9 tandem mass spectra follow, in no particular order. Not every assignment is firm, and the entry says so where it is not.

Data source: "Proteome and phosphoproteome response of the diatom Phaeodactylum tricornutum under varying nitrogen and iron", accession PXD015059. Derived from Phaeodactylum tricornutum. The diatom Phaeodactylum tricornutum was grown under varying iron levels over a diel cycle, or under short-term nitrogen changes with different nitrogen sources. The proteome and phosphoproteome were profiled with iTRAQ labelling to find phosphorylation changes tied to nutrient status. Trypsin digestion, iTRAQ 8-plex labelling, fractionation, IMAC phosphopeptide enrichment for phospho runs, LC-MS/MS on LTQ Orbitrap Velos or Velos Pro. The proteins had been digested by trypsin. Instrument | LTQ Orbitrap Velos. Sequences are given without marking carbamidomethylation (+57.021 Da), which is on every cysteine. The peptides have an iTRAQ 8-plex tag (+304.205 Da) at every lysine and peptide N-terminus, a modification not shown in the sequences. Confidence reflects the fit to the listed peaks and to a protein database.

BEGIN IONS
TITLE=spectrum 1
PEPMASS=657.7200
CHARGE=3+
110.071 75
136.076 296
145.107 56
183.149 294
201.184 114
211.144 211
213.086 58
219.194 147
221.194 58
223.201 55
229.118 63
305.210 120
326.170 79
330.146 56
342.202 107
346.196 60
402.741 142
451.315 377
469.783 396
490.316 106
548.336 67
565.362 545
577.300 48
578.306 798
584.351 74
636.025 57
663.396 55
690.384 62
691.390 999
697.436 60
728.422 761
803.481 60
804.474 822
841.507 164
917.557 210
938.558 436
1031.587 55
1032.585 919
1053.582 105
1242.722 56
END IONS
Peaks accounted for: 451.315 y1; 565.362 y2; 728.422 y3; 841.507 y4; 938.558 y5; 469.783 y5^2+; 1053.582 y6; 578.306 b3; 691.390 b4; 804.474 b5; 917.557 b6; 1032.585 b7; 1242.722 b9; 548.336 y2-NH3; 663.396 a4; 183.149 PL-CO internal; 211.144 PL internal; 213.086 DP internal; 229.118 DI internal; 326.170 LDP internal; 342.202 DIL internal; 136.076 Y immonium; 305.210 intact tag
Call: GTDILLDPLYNK with an M+1 precursor
Certainty: 0.90

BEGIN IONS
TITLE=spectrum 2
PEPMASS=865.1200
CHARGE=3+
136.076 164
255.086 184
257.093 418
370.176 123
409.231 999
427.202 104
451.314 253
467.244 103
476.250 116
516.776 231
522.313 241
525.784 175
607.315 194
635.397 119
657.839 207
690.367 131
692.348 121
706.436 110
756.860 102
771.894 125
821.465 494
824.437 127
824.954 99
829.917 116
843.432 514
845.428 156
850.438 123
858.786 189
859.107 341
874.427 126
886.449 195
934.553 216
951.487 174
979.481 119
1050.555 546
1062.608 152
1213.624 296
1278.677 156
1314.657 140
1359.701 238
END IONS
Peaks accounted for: 409.231 y3; 522.313 y4; 635.397 y5; 706.436 y6; 821.465 y7; 934.553 y8; 1062.608 y9; 1278.677 y11; 690.367 y12^2+; 771.894 y13^2+; 850.438 b5; 951.487 b6; 1050.555 b7; 1213.624 b8; 1314.657 b9; 858.786 precursor-H2O^3+; 859.107 precursor-NH3^3+; 136.076 Y immonium
Call: SETLDTVYTSEQIDALLPHR with an M+1 precursor
Certainty: 0.99

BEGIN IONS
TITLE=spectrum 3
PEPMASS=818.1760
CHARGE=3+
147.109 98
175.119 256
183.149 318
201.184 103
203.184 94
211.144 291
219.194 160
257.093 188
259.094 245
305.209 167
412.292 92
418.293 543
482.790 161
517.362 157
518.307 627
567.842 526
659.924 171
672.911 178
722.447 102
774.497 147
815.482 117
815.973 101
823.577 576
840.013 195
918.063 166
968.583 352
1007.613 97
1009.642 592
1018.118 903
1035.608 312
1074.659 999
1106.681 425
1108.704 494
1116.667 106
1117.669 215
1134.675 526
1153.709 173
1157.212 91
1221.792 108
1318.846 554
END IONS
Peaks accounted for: none
Call: none found

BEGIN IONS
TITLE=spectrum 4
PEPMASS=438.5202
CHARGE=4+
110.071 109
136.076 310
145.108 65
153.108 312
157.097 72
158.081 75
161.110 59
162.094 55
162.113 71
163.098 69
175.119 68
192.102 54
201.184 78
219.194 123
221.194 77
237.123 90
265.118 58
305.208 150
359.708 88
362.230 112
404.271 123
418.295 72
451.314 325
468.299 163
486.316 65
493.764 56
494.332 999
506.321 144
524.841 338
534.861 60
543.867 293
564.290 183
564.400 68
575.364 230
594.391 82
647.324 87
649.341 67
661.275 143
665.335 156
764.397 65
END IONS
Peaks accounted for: 451.314 y1; 494.332 y6^2+; 543.867 y7^2+; 594.391 y8^2+; 362.230 b1; 564.290 b3; 665.335 b4; 764.397 b5; 647.324 b4-H2O; 305.208 intact tag
Call: GSN[Deamidated]TVLLRGPK
Certainty: 0.98

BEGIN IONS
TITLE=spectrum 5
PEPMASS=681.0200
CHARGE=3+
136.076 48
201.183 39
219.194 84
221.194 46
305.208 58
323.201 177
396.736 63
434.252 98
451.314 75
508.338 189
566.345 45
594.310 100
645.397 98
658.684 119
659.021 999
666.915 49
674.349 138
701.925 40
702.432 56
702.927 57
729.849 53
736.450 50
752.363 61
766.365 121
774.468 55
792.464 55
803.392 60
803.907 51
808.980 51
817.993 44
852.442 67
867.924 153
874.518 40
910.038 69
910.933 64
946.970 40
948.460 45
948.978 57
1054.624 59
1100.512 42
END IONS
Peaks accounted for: 451.314 y1; 508.338 y2; 645.397 y3; 323.201 y3^2+; 792.464 y4; 396.736 y4^2+; 594.310 y7^2+; 803.392 y11^2+; 434.252 b1; 852.442 b5; 1100.512 b7; 766.365 b10^2+; 659.021 precursor-CH4SO^3+; 674.349 precursor-H2O^3+
Call: EFGVDM[Oxidation]TFFHGK with an M+2 precursor
Certainty: 0.99

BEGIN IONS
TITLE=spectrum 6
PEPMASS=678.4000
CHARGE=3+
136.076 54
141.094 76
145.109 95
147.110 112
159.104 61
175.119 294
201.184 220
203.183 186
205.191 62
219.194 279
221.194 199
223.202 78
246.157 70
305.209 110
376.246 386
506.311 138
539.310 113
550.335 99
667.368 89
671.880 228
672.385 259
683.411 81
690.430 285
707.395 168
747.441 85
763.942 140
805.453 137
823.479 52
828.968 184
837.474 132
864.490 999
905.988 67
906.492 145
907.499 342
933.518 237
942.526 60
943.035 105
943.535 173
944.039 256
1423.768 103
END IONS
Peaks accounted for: 175.119 y1; 246.157 y2; 506.311 y4; 690.430 y6; 805.453 y7; 933.518 y8; 683.411 y9^2+; 747.441 y10^2+; 828.968 y11^2+; 376.246 b1; 539.310 b2; 667.368 b3; 550.335 b4^2+; 671.880 b6^2+; 707.395 b7^2+; 763.942 b8^2+; 837.474 b9^2+; 672.385 precursor-NH3^3+; 136.076 Y immonium; 305.209 intact tag
Call: AYQKQDAIFIAR with an M+1 precursor
Certainty: 0.99

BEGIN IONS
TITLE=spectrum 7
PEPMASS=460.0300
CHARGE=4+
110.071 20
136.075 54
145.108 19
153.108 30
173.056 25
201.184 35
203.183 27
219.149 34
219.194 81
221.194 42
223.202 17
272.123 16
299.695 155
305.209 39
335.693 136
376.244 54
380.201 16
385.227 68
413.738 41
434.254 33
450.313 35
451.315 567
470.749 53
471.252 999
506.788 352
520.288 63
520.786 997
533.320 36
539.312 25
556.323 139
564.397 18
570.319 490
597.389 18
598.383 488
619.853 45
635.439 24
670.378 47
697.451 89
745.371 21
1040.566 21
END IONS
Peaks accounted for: 451.315 y1; 598.383 y2; 299.695 y2^2+; 697.451 y3; 434.254 b1; 533.320 b2; 670.378 b3; 335.693 b3^2+; 385.227 b4^2+; 413.738 b5^2+; 471.252 b6^2+; 1040.566 b7; 520.786 b7^2+; 570.319 b8^2+; 619.853 b9^2+; 173.056 GD internal; 272.123 VGD internal; 110.071 H immonium; 305.209 intact tag
Call: EVHVGDVVVFK with an M+1 precursor
Certainty: 0.99

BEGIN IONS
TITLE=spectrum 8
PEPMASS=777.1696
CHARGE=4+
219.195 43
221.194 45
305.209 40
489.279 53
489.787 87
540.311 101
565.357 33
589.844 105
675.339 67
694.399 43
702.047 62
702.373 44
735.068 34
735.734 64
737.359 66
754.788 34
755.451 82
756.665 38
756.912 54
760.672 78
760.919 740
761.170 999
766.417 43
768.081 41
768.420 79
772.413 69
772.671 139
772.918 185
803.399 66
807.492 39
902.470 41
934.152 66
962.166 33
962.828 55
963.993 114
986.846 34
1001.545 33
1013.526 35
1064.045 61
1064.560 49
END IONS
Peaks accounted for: 489.279 y5; 675.339 y7; 803.399 y8; 902.470 y9; 1001.545 y10; 963.993 y16^2+; 1013.526 y17^2+; 1064.045 y18^2+; 489.787 b5^2+; 540.311 b6^2+; 589.844 b7^2+; 702.047 b13^3+; 735.068 b14^3+; 766.417 y12-NH3^2+; 760.919 precursor-CH4SO^4+; 772.413 precursor-H2O^4+; 772.671 precursor-NH3^4+; 761.170 precursor-CH4SO^4+ 13C; 772.918 precursor-NH3^4+ 13C
Call: RFEIQTVGSSM[Oxidation]KDVVQGEGVTGR with an M+1 precursor
Certainty: 0.90

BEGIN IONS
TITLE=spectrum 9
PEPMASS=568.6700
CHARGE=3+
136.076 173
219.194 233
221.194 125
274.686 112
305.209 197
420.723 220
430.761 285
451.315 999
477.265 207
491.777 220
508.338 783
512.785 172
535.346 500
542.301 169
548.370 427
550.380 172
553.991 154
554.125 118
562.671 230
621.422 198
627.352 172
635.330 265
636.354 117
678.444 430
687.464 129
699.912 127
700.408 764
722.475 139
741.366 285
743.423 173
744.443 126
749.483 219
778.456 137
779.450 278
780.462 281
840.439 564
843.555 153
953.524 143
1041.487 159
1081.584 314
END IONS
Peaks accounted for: 451.315 y1; 508.338 y2; 621.422 y3; 678.444 y4; 749.483 y5; 741.366 b4; 840.439 b5; 953.524 b6; 1081.584 b8; 136.076 Y immonium
Call: YSGEVIAGLGK with an M+2 precursor
Certainty: 0.99